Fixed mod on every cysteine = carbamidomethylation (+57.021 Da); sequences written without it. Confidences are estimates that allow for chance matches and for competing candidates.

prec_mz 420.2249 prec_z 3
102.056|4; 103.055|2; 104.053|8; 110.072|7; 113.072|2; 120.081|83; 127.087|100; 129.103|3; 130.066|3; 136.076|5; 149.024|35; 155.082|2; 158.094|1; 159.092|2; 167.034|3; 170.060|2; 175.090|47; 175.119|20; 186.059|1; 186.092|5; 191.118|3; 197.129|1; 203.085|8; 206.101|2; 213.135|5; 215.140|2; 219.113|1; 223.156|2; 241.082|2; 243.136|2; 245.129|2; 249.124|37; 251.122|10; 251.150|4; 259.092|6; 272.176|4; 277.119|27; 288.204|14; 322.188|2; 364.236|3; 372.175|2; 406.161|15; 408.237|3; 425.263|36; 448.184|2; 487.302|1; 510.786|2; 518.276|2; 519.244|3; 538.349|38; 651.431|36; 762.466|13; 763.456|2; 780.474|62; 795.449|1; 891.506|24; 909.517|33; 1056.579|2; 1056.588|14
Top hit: AMFEELLHLR [0.99]
Calculated mass: 1257.6540 Da; Bond coverage: 8 of 9; Protein match: Uncharacterized protein (Tb03.28C22.60, Q57WE0); Protein positions: 581-590; Taxon: Trypanosoma brucei
Assigned peaks: 120.081 (Imm-F) | 780.474 (y6) | 175.090 (a2) | 538.349 (y4) | 249.124 (internal-FE-CO) | 425.263 (y3) | 651.431 (y5) | 909.517 (y7) | 277.119 (internal-FE) | 891.506 (y7-H2O) | 175.119 (y1) | 406.161 (internal-FEE) | 288.204 (y2) | 762.466 (y6-H2O) | 104.053 (Imm-M) | 203.085 (b2) | 110.072 (Imm-H) | 259.092 (internal-EE) | 213.135 (y3(2+)) | 102.056 (Imm-E) | 251.150 (internal-LH) | 519.244 (internal-FEEL) | 408.237 (y3-NH3) | 364.236 (internal-LLH) | 372.175 (internal-EEL) | 215.140 (internal-EL-CO) | 241.082 (internal-EE-H2O) | 243.136 (internal-EL) | 223.156 (internal-LH-CO) | 1056.579 (y8) | 158.094 (y1-NH3)

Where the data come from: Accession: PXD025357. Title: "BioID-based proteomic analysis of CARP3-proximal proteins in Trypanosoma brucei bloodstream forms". Taxonomy: Trypanosoma brucei. Sample details: material: cells; time: bloodstream form. For digestion, trypsin was used. Instrument of acquisition: Q Exactive. Note that fragments of known charge are reported as if singly charged.